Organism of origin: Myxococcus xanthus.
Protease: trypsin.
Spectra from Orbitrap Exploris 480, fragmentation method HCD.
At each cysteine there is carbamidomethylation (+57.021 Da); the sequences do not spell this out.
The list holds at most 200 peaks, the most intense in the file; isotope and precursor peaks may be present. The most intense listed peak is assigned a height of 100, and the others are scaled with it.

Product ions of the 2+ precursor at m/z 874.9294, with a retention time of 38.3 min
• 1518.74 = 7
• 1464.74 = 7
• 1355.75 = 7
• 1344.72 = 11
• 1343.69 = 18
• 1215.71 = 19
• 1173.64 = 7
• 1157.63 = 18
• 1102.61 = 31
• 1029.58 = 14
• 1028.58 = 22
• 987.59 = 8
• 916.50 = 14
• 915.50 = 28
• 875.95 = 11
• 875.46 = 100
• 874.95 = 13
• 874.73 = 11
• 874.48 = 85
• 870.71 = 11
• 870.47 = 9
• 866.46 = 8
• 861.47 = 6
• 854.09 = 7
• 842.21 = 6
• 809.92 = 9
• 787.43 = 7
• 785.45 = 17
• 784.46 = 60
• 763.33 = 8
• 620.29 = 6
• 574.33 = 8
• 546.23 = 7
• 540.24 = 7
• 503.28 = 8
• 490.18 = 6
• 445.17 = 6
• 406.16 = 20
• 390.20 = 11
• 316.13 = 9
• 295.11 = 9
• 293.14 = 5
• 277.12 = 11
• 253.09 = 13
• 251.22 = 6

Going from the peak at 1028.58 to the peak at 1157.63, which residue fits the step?
With a residue mass of 129.04, glutamate (E) matches the gap of 129.05.

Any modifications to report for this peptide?
No modifications to list.

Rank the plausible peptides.
* EFEWELMPLALDQK	99%

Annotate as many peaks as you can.
y7 784.46 | y8 915.50 | y9 1028.58 | b3 406.16 | y11 1343.69 | y10 1157.63 | y8 isotope 916.50 | b2 277.12 | y3 390.20 | int(EW) 316.13 | y5 574.33 | y4 503.28 | int(EWE) 445.17

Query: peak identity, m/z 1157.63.
The signal at m/z 1157.63 is annotated y10: the last 10 residues (ELMPLALDQK), charge 1+.

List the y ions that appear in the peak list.
y3, y4, y5, y7, y8, y9, y10 and y11.